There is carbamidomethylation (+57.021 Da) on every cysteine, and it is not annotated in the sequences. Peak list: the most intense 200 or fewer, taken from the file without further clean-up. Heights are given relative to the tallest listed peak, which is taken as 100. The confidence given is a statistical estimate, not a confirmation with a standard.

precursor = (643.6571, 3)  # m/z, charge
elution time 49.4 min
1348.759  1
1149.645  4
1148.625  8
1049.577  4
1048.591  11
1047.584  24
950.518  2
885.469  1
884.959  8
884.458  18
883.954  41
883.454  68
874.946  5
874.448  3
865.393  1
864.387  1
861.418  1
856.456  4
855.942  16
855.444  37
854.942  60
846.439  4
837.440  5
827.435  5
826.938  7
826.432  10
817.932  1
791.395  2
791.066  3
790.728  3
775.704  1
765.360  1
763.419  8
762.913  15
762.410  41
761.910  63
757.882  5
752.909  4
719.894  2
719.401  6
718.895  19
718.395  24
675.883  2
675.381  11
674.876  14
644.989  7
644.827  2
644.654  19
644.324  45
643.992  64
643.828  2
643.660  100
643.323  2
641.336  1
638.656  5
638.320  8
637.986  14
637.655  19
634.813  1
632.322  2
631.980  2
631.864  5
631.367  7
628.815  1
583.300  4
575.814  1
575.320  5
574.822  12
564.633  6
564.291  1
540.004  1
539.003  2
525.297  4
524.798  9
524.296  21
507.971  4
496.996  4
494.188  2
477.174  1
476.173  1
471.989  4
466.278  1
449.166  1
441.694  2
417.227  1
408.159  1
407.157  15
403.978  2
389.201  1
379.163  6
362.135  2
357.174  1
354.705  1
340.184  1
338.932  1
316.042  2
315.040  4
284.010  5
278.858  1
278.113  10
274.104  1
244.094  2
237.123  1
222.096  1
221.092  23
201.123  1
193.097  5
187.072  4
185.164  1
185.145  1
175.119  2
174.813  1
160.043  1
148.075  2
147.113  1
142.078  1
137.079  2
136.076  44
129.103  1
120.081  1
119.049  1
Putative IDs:
  YGGESSSITPLEELYKR	0.99
Precursor error: -1.7 ppm; Matched intensity: 89%; Bonds covered: 13 of 16; Precursor neutral mass: 1927.949 Da; Order taken from the database: P10-L11, E13-L14, Y15-K16
Fragment assignments:
175.12: y1
466.28: y3
354.71: y5^2
837.44: y6
1047.58: y8
524.30: y8^2
1148.63: y9
574.82: y9^2
631.37: y10^2
1348.76: y11
674.88: y11^2
718.40: y12^2
761.91: y13^2
826.43: y14^2
854.94: y15^2
883.45: y16^2
221.09: b2
278.11: b3
407.16: b4
494.19: b5
752.91: y13-H2O^2
874.45: y16-H2O^2
874.95: y16-NH3^2
476.17: b5-H2O
193.10: a2
379.16: a4
637.66: precursor-H2O^3
643.66: precursor^3
187.07: GE internal
201.12: SI internal
244.09: GGE internal
274.10: GES internal
340.18: PLE internal
389.20: SSIT internal
136.08: imm. Y
137.08: imm. Y+i
222.10: b2+i
408.16: b4+i
524.80: y8^2+i
525.30: y8^2+2i
575.32: y9^2+i
631.86: y10^2+i
637.99: precursor-H2O^3+i
638.32: precursor-H2O^3+2i
638.66: precursor-H2O^3+3i
643.99: precursor^3+i
644.32: precursor^3+2i
644.65: precursor^3+3i
675.38: y11^2+i
675.88: y11^2+2i
718.90: y12^2+i
719.40: y12^2+2i
762.41: y13^2+i
762.91: y13^2+2i
763.42: y13^2+3i
826.94: y14^2+i
827.44: y14^2+2i
855.44: y15^2+i
855.94: y15^2+2i
883.95: y16^2+i
884.46: y16^2+2i
884.96: y16^2+3i
1048.59: y8+i

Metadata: The biological material was derived from Homo sapiens. For these spectra the fragmentation method was HCD.